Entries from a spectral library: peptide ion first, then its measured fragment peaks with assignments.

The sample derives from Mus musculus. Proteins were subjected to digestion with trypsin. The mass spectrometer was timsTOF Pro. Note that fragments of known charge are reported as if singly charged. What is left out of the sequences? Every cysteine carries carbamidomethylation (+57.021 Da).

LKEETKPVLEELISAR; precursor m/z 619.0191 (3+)
2202.269 ... 6
1855.047 ... 99 <precursor>
1837.036 ... 23
1741.967 ... 37 <y15>
1724.957 ... 11 <y15-NH3>
1613.878 ... 100 <y14>
1595.859 ... 33 <y14-H2O>
1547.725 ... 8
1484.828 ... 23 <y13>
1296.706 ... 8 <b11>
1271.570 ... 5
1223.055 ... 5
1175.535 ... 10
1167.657 ... 13 <b10>
1127.658 ... 28
1126.641 ... 34 <y10>
1122.537 ... 5
943.534 ... 10
931.538 ... 15
930.518 ... 20 <y8>
925.532 ... 6 <b8>
919.453 ... 34
909.475 ... 6
871.987 ... 8
853.482 ... 5
818.342 ... 6
817.435 ... 50 <y7>
801.312 ... 6
787.426 ... 8
779.443 ... 7
733.919 ... 18 <y13-H2O^2+>
729.406 ... 7 <b6>
720.855 ... 5
694.354 ... 6
693.358 ... 5
688.398 ... 31 <y6>
675.340 ... 7
668.391 ... 5
656.364 ... 5
635.349 ... 6
621.299 ... 6
621.064 ... 7
616.335 ... 6
607.339 ... 6
604.607 ... 7
590.658 ... 5
582.000 ... 14
559.352 ... 22 <y5>
544.614 ... 9
535.252 ... 5
525.282 ... 6
505.289 ... 5
488.230 ... 6 <internal KEET>
474.290 ... 6
470.225 ... 10
463.271 ... 9 <b8^2+>
462.772 ... 5
460.230 ... 8
449.267 ... 10
446.266 ... 18 <y4>
444.684 ... 6
406.722 ... 6
371.634 ... 6
258.154 ... 6
Posterior probability: 99%